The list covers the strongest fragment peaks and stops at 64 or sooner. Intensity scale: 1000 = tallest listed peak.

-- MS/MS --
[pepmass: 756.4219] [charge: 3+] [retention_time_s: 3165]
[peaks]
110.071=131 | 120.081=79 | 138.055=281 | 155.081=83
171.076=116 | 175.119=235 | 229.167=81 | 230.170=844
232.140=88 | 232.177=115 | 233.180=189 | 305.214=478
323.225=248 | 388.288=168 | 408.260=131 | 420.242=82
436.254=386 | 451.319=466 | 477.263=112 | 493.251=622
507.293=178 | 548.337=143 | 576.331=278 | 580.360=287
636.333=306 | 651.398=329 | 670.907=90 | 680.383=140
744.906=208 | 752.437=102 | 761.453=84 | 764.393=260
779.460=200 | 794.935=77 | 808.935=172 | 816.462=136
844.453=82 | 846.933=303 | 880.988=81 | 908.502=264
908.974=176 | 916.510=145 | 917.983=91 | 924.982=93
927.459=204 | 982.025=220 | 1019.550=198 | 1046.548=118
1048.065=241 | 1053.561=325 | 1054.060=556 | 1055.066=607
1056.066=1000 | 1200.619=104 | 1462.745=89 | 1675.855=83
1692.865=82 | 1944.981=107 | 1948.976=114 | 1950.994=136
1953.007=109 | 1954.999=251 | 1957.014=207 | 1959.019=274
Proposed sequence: [TMTpro]-MAEQYK[TMTpro]EQAEK[TMTpro]
Conf.: 99%
Chemical formula: C81[13C]21H166N18[15N]6O30S; Backbone bonds with an ion: 10 of 10; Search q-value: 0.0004; From protein: Myosin-11 (MYH11, P35749); Position in protein: 1864-1874; Organism: Homo sapiens; Residues the ladder does not order: none
Annotation: 451.32 = y_1 | 580.36 = y_2 | 651.40 = y_3 | 779.46 = y_4 | 908.50 = y_5 | 670.91 = y_6(2+) | 752.44 = y_7(2+) | 816.46 = y_8(2+) | 880.99 = y_9(2+) | 916.51 = y_10(2+) | 436.25 = b_1 | 507.29 = b_2 | 636.33 = b_3 | 764.39 = b_4 | 927.46 = b_5 | 680.38 = b_6(2+) | 744.91 = b_7(2+) | 808.94 = b_8(2+) | 844.45 = b_9(2+) | 908.97 = b_10(2+) | 761.45 = y_4-H2O | 408.26 = a_1 | 305.21 = whole tag

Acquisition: Sample from Homo sapiens. Proteolysis: trypsin. Note that the data were acquired on Orbitrap Exploris 480 with HCD fragmentation.